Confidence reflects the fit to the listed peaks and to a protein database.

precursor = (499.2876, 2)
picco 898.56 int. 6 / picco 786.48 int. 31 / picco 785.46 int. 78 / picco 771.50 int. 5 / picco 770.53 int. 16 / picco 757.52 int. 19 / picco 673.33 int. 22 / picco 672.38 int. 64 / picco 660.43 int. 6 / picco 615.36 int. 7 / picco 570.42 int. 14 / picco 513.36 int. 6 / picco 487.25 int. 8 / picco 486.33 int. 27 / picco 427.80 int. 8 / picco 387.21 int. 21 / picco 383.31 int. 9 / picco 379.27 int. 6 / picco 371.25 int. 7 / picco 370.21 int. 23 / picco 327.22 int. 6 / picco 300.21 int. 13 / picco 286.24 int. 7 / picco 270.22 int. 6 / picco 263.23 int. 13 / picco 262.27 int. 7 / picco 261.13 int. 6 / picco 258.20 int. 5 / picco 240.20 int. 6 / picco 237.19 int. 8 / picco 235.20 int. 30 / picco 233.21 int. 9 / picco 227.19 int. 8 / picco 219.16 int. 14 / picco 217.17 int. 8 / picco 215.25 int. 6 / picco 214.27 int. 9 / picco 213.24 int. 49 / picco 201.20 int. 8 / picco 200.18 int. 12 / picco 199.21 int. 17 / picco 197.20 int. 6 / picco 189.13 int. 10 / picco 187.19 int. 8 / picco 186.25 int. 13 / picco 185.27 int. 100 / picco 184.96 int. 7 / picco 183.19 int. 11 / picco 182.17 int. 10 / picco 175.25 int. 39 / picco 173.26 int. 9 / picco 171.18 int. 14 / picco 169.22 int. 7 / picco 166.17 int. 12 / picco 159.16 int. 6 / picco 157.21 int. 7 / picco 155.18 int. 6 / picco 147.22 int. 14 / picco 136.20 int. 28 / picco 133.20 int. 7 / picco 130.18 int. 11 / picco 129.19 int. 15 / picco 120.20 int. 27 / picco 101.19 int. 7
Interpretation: VIIGEVPDR
Chance of being right: 0.99
Modified residues: none
Molecular formula: C44H76N12O14
Monoisotopic mass: 996.5604 Da
Precursor error: +0.3 ppm
Share of listed intensity explained: 50%
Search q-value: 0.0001
Measured neutral mass: 996.561 Da
Order not fixed by the main ion series: P7-D8
What each peak is:
y1-H2O 157.21
y1 175.25
a2 185.27
b2 213.24
y3-NH3 370.21
y3-NH3 M+1 371.25
b4 383.31
y3 387.21
y4 486.33
y4 M+1 487.25
y5 615.36
y6 672.38
y6 M+1 673.33
y7 785.46
y7 M+1 786.48
y8 898.56

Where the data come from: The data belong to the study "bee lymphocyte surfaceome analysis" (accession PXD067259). The sample is from Apis mellifera. The sample: material: hemocytes; extract: cell-surface tryptic shaving peptides. Cleaved with trypsin. Fragmentation: HCD; instrument: Orbitrap Exploris 240. The fragment scans are low resolution (about ±0.5 m/z).